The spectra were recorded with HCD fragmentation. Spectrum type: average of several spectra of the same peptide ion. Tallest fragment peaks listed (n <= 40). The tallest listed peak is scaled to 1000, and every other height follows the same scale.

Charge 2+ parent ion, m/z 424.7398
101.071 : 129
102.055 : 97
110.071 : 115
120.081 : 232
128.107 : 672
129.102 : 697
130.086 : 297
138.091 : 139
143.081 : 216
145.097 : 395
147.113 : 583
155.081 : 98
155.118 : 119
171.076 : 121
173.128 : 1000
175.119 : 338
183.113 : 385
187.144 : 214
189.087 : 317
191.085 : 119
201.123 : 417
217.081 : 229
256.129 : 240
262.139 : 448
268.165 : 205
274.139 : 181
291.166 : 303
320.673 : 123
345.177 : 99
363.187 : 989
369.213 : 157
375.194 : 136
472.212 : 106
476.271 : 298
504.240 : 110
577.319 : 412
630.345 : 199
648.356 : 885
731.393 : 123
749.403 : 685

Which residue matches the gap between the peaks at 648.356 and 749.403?
Spacing 101.047 -> threonine (T), residue mass 101.048.

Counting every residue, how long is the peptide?
Length: 8 residues.

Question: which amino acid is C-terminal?
Residue: lysine (K).

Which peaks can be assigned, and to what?
147.113: y1 +K
262.139: y2 +D
363.187: y3 +T
476.271: y4 +I
577.319: y5 +T
648.356: y6 +A
749.403: y7 +T
201.123: b2 +VT
129.102: y1-H2O
130.086: y1-NH3
345.177: y3-H2O
630.345: y6-H2O
731.393: y7-H2O
183.113: b2-H2O
173.128: a2
189.087: TD-CO internal
217.081: TD internal
256.129: TAT-H2O internal
274.139: TAT internal

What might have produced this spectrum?
VTATITDK (prob. 99%)

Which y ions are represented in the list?
y1, y2, y3, y4, y5, y6 and y7.

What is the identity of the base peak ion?
The peak at m/z 173.128 is a2: the first 2 residues (VT), charge 1+, minus CO.